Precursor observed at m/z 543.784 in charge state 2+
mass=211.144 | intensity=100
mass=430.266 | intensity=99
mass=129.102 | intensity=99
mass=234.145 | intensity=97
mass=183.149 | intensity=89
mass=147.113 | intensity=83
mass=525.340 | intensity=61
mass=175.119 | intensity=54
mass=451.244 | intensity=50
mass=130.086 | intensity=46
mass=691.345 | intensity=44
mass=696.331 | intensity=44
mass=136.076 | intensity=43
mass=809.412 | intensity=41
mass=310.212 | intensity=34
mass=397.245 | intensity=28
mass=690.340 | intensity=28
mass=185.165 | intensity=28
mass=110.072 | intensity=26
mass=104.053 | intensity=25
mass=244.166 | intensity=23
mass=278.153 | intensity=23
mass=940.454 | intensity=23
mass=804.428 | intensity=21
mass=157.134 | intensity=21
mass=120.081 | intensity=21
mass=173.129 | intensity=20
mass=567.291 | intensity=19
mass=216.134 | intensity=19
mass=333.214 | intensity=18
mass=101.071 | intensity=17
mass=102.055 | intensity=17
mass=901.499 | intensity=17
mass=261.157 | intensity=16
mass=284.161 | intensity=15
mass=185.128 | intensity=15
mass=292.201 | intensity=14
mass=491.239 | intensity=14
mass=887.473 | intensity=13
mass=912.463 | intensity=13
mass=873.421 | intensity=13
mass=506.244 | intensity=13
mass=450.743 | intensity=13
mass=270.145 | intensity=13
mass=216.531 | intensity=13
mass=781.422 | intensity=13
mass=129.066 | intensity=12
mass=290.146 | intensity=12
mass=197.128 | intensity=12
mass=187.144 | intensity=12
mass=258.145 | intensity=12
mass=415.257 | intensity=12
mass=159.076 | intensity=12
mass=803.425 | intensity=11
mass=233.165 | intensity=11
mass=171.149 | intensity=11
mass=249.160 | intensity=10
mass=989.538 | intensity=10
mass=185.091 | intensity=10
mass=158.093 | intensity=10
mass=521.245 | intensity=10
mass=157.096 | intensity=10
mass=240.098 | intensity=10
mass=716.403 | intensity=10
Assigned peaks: y1-H2O 129.102 | y1 147.113 | y1-NH3 130.086 | b6 696.331 | b7 809.412 | immonium M 104.053 | y2 278.153 | b8 940.454 | b5 567.291 | a8 912.463 | a7 781.422
Best match: RPTPDQ[+0.9840]LMK
Chance of being right: 98%
PTMs: deamidation on Q6 | Chemical formula: C46H79N13O15S | Calculated monoisotopic mass: 1085.5539 Da | Explained intensity: 24% | Backbone bonds with an ion: 4 of 8 | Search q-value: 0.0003 | Measured neutral mass: 1085.553 Da | Order not fixed by the main ion series: R1-D5

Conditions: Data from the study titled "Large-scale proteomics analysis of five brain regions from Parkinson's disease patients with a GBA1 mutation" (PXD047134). Organism: Homo sapiens. Experimental condition: material: brain tissue; clinical group: idiopathic Parkinson's disease. Digested with trypsin. The measurements used Q Exactive HF as the mass spectrometer and HCD for fragmentation.